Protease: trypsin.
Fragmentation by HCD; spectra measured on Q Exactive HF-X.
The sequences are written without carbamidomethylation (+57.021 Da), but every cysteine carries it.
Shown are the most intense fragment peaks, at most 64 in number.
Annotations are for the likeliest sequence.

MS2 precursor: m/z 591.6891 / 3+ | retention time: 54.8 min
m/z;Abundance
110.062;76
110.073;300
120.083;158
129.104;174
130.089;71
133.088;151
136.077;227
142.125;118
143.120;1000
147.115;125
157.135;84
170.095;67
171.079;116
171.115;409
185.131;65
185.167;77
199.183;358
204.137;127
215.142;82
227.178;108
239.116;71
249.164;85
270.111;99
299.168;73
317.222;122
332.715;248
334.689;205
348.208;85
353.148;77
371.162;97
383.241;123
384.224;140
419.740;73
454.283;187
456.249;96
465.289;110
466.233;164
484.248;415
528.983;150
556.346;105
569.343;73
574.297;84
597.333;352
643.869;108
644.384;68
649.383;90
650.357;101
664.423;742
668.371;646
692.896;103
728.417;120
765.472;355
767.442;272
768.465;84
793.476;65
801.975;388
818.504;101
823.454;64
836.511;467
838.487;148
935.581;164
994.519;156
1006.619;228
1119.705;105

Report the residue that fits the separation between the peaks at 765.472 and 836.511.
Peak-to-peak difference 71.039; matches alanine (A), residue mass 71.037.

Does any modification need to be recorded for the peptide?
Yes, as follows: deamidation on N4.

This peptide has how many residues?
The peptide has 18 residues.

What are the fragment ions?
110.073 -> H immonium, 129.104 -> y1-H2O, 130.089 -> y1-NH3, 143.120 -> a2, 147.115 -> y1, 157.135 -> internal-IA-CO, 171.115 -> b2, 185.131 -> internal-IA, 199.183 -> internal-II-CO, 204.137 -> y2, 215.142 -> internal-TI, 227.178 -> internal-II, 270.111 -> internal-PN(+0.98)G, 317.222 -> y3, 332.715 -> y6²⁺, 348.208 -> internal-PLH, 371.162 -> internal-PN(+0.98)GT, 383.241 -> y7²⁺, 454.283 -> y4, 484.248 -> internal-PN(+0.98)GTI, 597.333 -> internal-PN(+0.98)GTII, 664.423 -> y6, 765.472 -> y7, 767.442 -> b8, 801.975 -> y16²⁺, 818.504 -> y8-H2O, 836.511 -> y8, 935.581 -> y9, 1006.619 -> y10, 1119.705 -> y11

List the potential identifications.
AVPN(+0.98)GTIIAVATPLHIGK, very likely

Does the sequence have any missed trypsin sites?
No missed cleavages.

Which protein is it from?
PaaI family thioesterase (RAK27_11545, A0AAW9K0N0, Carnobacterium maltaromaticum), residues 76 to 93.